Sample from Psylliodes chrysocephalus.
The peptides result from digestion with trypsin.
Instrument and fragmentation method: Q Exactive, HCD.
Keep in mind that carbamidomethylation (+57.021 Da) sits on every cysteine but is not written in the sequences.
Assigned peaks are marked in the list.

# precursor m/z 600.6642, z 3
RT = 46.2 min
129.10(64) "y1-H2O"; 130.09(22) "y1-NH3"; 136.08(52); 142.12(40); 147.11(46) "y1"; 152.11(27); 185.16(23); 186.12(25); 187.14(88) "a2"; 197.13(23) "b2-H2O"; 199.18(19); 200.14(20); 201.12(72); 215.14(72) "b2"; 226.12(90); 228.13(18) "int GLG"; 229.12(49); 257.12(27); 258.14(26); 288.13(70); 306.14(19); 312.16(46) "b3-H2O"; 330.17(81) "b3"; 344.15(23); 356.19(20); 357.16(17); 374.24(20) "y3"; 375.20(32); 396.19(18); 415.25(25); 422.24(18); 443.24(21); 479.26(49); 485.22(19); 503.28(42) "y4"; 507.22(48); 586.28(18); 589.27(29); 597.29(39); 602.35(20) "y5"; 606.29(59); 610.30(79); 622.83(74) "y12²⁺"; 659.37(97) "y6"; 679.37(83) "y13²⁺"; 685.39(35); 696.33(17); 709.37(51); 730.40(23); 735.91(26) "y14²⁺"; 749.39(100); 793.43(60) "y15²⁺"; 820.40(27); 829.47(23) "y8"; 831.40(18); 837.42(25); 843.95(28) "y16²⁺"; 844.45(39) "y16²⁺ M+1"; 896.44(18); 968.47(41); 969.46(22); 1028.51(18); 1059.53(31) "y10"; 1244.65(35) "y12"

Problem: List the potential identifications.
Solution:
1. LTDIIGKDDGLGVENLK, probability 99%
Apparently also in the isolation window: YSQQVPQMQVMGFQK (3+), giving 422.24 (y3), 479.26 (y4), 507.22 (b4), 606.29 (b5), 610.30 (y5), 709.37 (y6), 831.40 (b7), 968.47 (y8)